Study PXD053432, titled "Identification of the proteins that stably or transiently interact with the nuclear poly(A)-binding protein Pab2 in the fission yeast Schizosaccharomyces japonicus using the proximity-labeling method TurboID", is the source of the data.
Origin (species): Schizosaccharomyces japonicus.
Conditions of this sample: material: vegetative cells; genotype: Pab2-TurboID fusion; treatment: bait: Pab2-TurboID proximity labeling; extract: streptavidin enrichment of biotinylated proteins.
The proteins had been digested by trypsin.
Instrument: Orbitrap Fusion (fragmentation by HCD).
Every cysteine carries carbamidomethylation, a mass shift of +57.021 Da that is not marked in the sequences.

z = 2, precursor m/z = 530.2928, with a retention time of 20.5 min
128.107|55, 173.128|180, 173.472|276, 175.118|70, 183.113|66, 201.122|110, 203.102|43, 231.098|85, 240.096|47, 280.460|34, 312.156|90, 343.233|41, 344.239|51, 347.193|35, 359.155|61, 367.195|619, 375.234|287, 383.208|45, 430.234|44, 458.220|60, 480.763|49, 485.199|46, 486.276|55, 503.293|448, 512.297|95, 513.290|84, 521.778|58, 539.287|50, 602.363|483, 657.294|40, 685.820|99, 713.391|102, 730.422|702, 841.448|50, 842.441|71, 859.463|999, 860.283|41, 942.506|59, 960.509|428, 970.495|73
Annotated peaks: y7 = 859.463 | y6 = 730.422 | y5 = 602.363 | y4 = 503.293 | y8 = 960.509 | y3 = 375.234 | a2 = 173.128 | b2 = 201.122 | y6-NH3 = 713.391 | b3-H2O = 312.156 | TE internal = 231.098 | y7-NH3 = 842.441 | y1 = 175.118 | b2-H2O = 183.113 | TEQ internal = 359.155 | b4 = 458.220 | y8-H2O = 942.506 | precursor-NH3^2+ = 521.778 | b5-H2O = 539.287 | y7-H2O = 841.448 | y8^2+ = 480.763 | y7^2+ = 430.234 | TE-CO internal = 203.102
Proposed sequence: VTEQVQSLR
Est. probability: 99%
Modified residues: none
Precursor error: -0.9 ppm
Bonds covered: 7 of 8
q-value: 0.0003
Taxon: Schizosaccharomyces japonicus
Observed mass: 1058.571 Da
Order not fixed by the main ion series: S7-L8